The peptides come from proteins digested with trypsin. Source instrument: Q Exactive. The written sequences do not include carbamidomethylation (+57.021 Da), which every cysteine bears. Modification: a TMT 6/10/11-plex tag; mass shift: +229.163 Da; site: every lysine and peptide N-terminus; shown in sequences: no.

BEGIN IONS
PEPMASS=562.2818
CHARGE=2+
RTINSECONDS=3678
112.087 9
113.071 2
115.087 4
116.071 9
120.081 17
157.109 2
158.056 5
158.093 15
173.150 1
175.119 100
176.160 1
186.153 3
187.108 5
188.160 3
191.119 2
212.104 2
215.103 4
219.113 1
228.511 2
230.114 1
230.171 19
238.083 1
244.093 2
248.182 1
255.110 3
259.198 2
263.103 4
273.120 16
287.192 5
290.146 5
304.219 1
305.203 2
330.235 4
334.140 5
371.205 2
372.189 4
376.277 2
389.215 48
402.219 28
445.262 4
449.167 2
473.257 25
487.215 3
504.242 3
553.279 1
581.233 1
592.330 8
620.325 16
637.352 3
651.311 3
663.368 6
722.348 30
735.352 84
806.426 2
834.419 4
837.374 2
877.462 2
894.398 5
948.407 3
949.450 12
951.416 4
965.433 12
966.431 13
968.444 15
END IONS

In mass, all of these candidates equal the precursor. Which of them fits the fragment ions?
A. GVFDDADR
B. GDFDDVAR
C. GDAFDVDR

Option C. Matched b and y ions: 6 for A, 6 for B and 14 for C.

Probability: 0.99
Peak labels: 175.119 -> y1 | 290.146 -> y2 | 389.215 -> y3 | 504.242 -> y4 | 651.311 -> y5 | 722.348 -> y6 | 837.374 -> y7 | 287.192 -> b1 | 402.219 -> b2 | 473.257 -> b3 | 620.325 -> b4 | 735.352 -> b5 | 834.419 -> b6 | 949.450 -> b7 | 157.109 -> y1-H2O | 158.093 -> y1-NH3 | 273.120 -> y2-NH3 | 371.205 -> y3-H2O | 372.189 -> y3-NH3 | 487.215 -> y4-NH3 | 259.198 -> a1 | 445.262 -> a3 | 592.330 -> a4 | 806.426 -> a6 | 553.279 -> precursor-H2O++ | 187.108 -> internal-DV-CO | 191.119 -> internal-AF-CO | 215.103 -> internal-DV | 219.113 -> internal-AF | 263.103 -> internal-FD | 334.140 -> internal-DAF | 449.167 -> internal-DAFD | 112.087 -> imm. R-NH3 | 120.081 -> imm. F | 230.171 -> tag ion